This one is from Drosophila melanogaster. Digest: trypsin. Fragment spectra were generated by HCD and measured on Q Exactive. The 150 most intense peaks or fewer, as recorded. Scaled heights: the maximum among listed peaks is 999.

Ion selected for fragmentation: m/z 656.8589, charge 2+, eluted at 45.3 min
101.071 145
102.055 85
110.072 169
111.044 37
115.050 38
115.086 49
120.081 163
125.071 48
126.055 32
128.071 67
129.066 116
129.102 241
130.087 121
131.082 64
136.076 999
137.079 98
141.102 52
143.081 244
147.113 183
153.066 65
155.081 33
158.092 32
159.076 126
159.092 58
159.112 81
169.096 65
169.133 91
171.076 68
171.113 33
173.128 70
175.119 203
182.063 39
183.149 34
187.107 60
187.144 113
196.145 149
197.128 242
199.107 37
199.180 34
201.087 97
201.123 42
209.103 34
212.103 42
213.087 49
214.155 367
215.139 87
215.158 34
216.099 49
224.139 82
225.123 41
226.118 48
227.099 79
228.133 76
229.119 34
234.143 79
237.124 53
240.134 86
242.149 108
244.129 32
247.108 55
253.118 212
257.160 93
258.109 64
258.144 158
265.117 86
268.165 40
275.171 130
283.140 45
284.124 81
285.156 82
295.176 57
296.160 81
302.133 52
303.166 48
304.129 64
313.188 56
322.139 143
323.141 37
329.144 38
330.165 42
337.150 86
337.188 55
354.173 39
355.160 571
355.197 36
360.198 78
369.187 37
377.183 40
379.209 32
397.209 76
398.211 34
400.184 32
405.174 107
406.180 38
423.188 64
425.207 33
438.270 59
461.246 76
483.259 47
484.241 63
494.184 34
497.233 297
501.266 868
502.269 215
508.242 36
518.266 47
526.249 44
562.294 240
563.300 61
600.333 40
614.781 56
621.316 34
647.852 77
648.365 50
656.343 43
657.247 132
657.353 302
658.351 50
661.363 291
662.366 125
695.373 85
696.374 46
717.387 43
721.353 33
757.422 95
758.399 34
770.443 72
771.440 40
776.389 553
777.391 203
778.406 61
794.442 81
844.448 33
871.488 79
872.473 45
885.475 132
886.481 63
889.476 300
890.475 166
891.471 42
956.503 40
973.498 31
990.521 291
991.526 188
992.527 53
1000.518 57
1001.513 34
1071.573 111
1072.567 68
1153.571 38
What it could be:
  QIAETLGVPEQK: 99%
Formula: C57H97N15O20
Calculated mass: 1311.7034 Da
Precursor error: -0.1 ppm
Cleavages seen: 8 of 11
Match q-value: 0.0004
Order not fixed by the main ion series: Q1-I2, L6-G7, P9-E10
Ions assigned:
ion	m/z
a1	101.071
immonium E	102.055
y1-18	129.102
y1-17	130.087
y1	147.113
a2	214.155
a2 M+1	215.158
b2-18	224.139
b2-17	225.123
b2	242.149
y2-18	257.160
y2-17	258.144
y2	275.171
int(AET-18)	284.124
b3-18	295.176
b3-17	296.160
int(AET)	302.133
b3	313.188
int(PEQ-18)	337.150
int(PEQ)	355.160
b4-17	425.207
y4-18	483.259
y4-17	484.241
y4	501.266
y4 M+1	502.269
b5-17	526.249
y5	600.333
p-18^2+	647.852
b7-18	695.373
b7-18 M+1	696.374
y7	770.443
y7 M+1	771.440
b8-18	794.442
y8	871.488
y9	1000.518
y9 M+1	1001.513
y10	1071.573